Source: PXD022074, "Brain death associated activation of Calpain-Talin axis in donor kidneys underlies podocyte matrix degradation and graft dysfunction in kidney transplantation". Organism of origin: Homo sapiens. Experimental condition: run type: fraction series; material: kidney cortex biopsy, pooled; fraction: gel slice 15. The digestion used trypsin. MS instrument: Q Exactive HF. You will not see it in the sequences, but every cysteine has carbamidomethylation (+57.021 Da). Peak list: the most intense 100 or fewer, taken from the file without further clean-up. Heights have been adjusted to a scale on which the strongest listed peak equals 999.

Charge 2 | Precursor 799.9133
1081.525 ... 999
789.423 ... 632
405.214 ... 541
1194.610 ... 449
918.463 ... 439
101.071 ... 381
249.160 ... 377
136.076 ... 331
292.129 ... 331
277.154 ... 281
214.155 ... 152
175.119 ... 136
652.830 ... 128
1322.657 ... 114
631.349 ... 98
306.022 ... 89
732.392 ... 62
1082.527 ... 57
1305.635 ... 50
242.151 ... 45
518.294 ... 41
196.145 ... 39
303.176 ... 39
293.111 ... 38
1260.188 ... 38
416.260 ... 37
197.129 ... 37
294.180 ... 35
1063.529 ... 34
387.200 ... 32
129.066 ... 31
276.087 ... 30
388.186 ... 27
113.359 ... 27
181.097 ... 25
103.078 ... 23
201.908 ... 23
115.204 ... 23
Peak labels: 175.119 y1, 303.176 y2, 416.260 y3, 631.349 y5, 732.392 y6, 789.423 y7, 918.463 y8, 1081.525 y9, 1194.610 y10, 1322.657 y11, 277.154 b2, 405.214 b3, 518.294 b4, 1063.529 y9-H2O, 1305.635 y11-NH3, 652.830 y11-H2O++, 387.200 b3-H2O, 388.186 b3-NH3, 249.160 a2, 214.155 int QI-CO, 242.151 int QI, 292.129 int YQ, 293.111 int YE, 101.071 Imm-Q, 136.076 Imm-Y, 1082.527 y9 iso1
Top candidate: IYQIYEGTSQIQR
Match confidence: 0.99
Next best: -
Calculated monoisotopic mass: 1597.8100 Da | Precursor mass error: +1.3 ppm | Share of listed intensity explained: 93% | Bonds covered: 10 of 12 | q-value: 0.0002 | From protein: Medium-chain specific acyl-CoA dehydrogenase, mitochondrial (ACADM, P11310) | Location: 396-408 | Protein's organism: Homo sapiens | Observed mass: 1597.812 Da | Order taken from the database: I1-Y2, S9-Q10